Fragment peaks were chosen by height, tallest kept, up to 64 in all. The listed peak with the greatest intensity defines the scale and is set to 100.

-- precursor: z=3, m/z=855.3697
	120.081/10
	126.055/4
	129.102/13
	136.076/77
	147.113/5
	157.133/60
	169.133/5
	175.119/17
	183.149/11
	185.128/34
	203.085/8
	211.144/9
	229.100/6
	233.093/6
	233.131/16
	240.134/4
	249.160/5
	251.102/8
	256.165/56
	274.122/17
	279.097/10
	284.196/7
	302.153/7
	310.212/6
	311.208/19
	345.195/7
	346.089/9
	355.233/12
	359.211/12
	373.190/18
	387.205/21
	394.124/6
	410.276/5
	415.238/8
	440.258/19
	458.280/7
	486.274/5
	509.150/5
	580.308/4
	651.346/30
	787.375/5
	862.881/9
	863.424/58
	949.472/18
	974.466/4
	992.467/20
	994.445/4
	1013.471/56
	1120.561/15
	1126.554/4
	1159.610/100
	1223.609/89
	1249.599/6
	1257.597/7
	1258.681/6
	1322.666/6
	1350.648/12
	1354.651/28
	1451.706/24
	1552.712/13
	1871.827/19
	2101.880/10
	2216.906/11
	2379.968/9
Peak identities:
175.119,y(1)+
580.308,y(4)+
651.346,y(5)+
863.424,y(7)+
992.467,y(8)+
1120.561,y(9)+
1249.599,y(10)+
1350.648,y(11)+
1552.712,y(13)+
862.881,y(15)++
1871.827,y(16)+
2101.880,y(18)+
2216.906,y(19)+
2379.968,y(20)+
185.128,b(2)+
157.133,a(2)+
346.089,int. DDD
394.124,int. YDD
509.150,int. YDDD
120.081,imm. F
136.076,imm. Y
Match: ALYDDDFGDSDTEKEPDAYLER - 99%
Modifications: none; Chemical formula: C110H158N26O45; Mass error: -0.1 ppm; Explained intensity: 39%; Observed mass: 2563.087 Da; Residues whose order the peaks leave open: A1-L2, G8-D9, S10-D11, P16-D17, Y19-E21

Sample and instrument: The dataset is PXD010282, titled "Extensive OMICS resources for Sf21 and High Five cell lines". Species in the dataset: Spodoptera frugiperda and Trichoplusia ni. The sample: strain: Sf21; material: cells; extract: tryptic peptides, high pH reversed-phase prefractionated; method: MaxQuant Andromeda peak list, HCD FTMS. Cleavage enzyme: trypsin. Multiply charged fragments may be listed at their singly charged m/z, since the data were charge-deconvoluted.